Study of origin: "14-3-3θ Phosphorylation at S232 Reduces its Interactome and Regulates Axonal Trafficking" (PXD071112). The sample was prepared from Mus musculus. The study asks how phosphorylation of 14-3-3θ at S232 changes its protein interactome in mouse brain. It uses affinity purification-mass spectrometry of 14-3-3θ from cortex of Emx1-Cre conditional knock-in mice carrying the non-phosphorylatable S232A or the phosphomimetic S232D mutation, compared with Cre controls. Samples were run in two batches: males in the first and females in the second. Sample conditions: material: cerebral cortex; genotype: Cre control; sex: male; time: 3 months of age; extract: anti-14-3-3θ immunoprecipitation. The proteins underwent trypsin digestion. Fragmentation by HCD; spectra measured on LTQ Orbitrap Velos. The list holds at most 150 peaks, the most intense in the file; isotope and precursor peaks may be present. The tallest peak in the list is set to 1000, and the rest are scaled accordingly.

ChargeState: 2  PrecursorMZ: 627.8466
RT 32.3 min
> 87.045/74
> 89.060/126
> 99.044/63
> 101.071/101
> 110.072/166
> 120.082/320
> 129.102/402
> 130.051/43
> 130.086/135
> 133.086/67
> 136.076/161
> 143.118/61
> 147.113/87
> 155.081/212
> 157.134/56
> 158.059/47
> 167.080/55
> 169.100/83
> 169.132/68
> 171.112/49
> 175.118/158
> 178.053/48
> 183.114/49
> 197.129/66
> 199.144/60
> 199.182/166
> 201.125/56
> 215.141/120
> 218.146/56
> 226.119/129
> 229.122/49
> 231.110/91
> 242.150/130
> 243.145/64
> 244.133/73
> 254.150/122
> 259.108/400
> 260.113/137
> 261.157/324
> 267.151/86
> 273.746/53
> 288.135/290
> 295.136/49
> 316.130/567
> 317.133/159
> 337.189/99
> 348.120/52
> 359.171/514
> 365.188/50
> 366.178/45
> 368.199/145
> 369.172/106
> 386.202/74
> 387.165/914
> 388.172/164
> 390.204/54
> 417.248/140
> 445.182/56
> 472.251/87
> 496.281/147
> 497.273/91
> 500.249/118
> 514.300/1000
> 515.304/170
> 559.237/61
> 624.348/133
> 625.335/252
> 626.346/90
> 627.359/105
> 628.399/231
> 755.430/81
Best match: (pyro)-QFGALLQPGVNK (confidence 99%)
Precursor error: +1.5 ppm
Bonds covered: 8 of 11
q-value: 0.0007
Protein's organism: Mus musculus
Order not fixed by the main ion series: Q1-F2, L6-Q7, G9-V10
Marked peaks: 514.300 is y5, 387.165 is b4, 316.130 is b3, 359.171 is a4, 129.102 is y1-H2O, 259.108 is b2, 261.157 is y2, 120.082 is immonium F, 288.135 is a3, 625.335 is y6-NH3, 155.081 is PG internal, 515.304 is y5 isotope, 388.172 is b4 isotope, 317.133 is b3 isotope, 417.248 is y4, 260.113 is b2 isotope, 130.086 is y1-NH3, 242.150 is LQ internal, 226.119 is QP internal, 254.150 is PGV internal, 500.249 is b5, 101.071 is immonium Q, 231.110 is a2, 497.273 is y5-NH3, 147.113 is y1, 755.430 is y7, 244.133 is y2-NH3, 243.145 is y2-H2O